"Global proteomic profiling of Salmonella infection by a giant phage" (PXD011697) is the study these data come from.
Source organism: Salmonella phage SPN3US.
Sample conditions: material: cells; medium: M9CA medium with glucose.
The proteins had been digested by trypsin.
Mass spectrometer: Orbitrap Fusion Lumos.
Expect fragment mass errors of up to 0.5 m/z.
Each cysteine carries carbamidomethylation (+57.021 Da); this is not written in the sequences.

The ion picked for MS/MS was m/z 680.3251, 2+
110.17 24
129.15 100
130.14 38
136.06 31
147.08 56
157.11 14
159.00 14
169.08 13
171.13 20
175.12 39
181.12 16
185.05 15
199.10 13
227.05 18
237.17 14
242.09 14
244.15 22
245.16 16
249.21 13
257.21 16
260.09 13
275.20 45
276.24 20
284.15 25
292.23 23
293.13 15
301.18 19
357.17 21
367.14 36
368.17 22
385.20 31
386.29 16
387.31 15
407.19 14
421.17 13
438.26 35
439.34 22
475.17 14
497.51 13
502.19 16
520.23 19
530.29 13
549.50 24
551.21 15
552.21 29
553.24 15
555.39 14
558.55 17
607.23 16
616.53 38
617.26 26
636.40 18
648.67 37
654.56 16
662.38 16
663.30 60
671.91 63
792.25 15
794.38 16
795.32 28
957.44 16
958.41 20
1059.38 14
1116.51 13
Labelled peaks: 147.08 = y1 +K, 275.20 = y2 +K, 438.26 = y3 +Y, 551.21 = y4 +I, 795.32 = y6 +N[Deamidated]E, 958.41 = y7 +Y, 1059.38 = y8 +T, 530.29 = y8^2+, 1116.51 = y9 +G, 244.15 = b2 +EN, 301.18 = b3 +G, 129.15 = y1-18, 257.21 = y2-18, 421.17 = y3-17, 662.38 = y5-18, 227.05 = b2-17, 284.15 = b3-17, 385.20 = b4-17, 792.25 = b7-17, 663.30 = y5-17 or b6-17, 136.06 = imm(Y)
Peptide call: ENGTYN[Deamidated]EIYKK - low; else EN[Deamidated]GTYNEIYKK - very low
These differ only in where the modification sits.
Precursor neutral mass: 1358.636 Da